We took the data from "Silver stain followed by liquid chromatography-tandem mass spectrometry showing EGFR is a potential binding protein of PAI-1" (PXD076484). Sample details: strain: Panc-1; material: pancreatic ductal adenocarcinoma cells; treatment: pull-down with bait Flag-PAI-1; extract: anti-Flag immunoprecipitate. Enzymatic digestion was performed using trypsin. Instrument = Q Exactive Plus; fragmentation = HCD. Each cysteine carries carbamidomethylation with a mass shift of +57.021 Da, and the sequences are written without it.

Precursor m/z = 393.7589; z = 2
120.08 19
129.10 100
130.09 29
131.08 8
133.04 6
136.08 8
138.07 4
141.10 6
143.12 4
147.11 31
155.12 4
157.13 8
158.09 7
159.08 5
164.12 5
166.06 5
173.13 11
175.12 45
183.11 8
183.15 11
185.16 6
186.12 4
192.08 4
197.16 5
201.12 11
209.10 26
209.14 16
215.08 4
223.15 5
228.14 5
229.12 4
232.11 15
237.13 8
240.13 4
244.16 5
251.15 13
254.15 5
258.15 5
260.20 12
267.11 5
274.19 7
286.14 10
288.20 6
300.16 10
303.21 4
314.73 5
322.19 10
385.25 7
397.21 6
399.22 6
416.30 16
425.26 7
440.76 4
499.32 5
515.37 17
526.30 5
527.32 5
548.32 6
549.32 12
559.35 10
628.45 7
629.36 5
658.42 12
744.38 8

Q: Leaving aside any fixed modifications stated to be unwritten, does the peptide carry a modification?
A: No, none.

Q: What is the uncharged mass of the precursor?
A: Evaluating 2 × (m/z − 1.00728) gives 785.503 Da.

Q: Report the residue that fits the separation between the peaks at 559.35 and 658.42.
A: The separation is 99.07, consistent with valine (V) at residue mass 99.07.

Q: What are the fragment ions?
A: {"y1": 147.11, "y2": 260.20, "y5": 559.35, "y6": 658.42, "b5": 527.32, "y1-H2O": 129.10, "y1-NH3": 130.09, "b4-NH3": 397.21, "a5": 499.32}

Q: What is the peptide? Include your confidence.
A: KVDALLK
Probability: 0.95
Also possible: -

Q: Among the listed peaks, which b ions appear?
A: b5.

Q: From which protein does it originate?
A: CAP-Gly domain-containing linker protein 2 (CLIP2, Q9UDT6), residues 866 to 872.